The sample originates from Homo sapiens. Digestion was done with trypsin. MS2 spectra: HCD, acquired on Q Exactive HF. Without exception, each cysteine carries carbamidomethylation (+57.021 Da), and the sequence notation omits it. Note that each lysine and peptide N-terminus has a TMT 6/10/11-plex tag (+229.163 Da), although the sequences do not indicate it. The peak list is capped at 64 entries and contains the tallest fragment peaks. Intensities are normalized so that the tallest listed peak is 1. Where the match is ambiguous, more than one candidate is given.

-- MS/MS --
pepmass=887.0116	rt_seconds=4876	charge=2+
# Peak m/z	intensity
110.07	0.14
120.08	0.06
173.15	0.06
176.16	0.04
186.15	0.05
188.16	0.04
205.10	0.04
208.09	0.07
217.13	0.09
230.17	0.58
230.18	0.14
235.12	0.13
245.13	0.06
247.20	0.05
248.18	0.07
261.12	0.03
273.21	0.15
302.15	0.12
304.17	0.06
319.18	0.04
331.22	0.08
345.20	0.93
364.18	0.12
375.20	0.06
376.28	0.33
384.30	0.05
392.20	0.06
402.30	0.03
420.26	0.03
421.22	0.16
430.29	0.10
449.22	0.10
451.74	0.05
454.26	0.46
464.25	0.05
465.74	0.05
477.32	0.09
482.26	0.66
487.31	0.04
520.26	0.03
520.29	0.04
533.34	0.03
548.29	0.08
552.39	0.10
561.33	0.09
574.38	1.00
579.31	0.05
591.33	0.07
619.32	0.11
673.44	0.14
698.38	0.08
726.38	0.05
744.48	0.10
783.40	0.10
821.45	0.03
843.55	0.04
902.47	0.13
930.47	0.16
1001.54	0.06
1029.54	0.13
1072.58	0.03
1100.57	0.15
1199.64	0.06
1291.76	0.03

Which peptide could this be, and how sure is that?
DHPFGFVAVPTK (very high, 99%)

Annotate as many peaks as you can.
y3 574.38 | b1 345.20 | b2 482.26 | tag ion 230.17 | a2 454.26 | y1 376.28 | b6 930.47 | b8 1100.57 | imm. H 110.07 | y4 673.44 | b7 1029.54 | a6 902.47 | internal HP 235.12 | internal PFG 302.15 | internal PFGFVA 619.32 | internal PFGF 449.22 | b5 783.40 | y5 744.48 | internal PF-CO 217.13 | y2 477.32 | internal PFGFV 548.29 | a4 698.38 | internal PF 245.13 | imm. F 120.08 | internal GFVA 375.20 | a7 1001.54 | b9 1199.64 | internal GFV 304.17 | b3 579.31 | b6^2 465.74 | b4 726.38 | b2-H2O 464.25 | y6 843.55 | internal FG 205.10 | y10 1291.76 | a8 1072.58

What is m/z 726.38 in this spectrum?
m/z 726.38 is due to b4, that is, the first 4 residues (DHPF), charge 1+.

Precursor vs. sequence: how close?
The mass error is +3.4 ppm, as the calculated m/z is 887.0086.